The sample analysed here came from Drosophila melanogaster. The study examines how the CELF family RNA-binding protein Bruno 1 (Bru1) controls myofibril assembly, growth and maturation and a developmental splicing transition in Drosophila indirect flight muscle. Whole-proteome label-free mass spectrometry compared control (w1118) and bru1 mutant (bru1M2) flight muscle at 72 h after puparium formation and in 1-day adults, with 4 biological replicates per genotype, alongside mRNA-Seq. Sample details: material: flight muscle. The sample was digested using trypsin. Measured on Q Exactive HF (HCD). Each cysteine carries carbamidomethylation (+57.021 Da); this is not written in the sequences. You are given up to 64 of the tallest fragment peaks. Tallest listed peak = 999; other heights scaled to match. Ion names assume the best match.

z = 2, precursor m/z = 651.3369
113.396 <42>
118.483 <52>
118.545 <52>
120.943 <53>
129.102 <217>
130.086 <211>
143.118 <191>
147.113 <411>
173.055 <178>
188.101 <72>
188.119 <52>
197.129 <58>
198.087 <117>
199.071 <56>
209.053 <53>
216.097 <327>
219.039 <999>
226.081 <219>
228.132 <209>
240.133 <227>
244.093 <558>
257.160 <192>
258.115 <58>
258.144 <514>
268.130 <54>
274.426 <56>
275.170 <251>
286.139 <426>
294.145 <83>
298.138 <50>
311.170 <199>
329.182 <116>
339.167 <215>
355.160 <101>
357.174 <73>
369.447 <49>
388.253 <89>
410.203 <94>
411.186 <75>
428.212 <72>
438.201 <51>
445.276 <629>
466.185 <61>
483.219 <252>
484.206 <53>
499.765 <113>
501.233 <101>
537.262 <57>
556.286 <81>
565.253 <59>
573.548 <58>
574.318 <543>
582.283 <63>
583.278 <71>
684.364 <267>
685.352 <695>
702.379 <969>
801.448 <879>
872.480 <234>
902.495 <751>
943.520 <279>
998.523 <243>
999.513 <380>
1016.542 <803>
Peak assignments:
m/z 129.102: y1-H2O
m/z 130.086: y1-NH3
m/z 147.113: y1
m/z 173.055: b2
m/z 188.101: NT-CO internal
m/z 198.087: NT-H2O internal
m/z 216.097: NT internal
m/z 228.132: LN internal
m/z 257.160: y2-H2O
m/z 258.144: a3
m/z 268.130: b3-H2O
m/z 275.170: y2
m/z 286.139: b3
m/z 311.170: LNT-H2O internal
m/z 329.182: LNT internal
m/z 339.167: VQE-H2O internal
m/z 357.174: VQE internal
m/z 388.253: y3
m/z 428.212: QEGL internal
m/z 445.276: y4
m/z 483.219: b5-H2O
m/z 484.206: b5-NH3
m/z 499.765: y9-H2O++
m/z 501.233: b5
m/z 574.318: y5
m/z 582.283: b6-H2O
m/z 583.278: b6-NH3
m/z 684.364: y6-H2O
m/z 685.352: y6-NH3
m/z 702.379: y6
m/z 801.448: y7
m/z 902.495: y8
m/z 998.523: y9-H2O
m/z 999.513: y9-NH3
m/z 1016.542: y9
Interpretation: DGLNTVQEGLQK
P(correct): 99%
Also possible: none
Modified residues: none
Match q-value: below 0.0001
Precursor neutral mass: 1300.659 Da
Residues the ladder does not order: D1-G2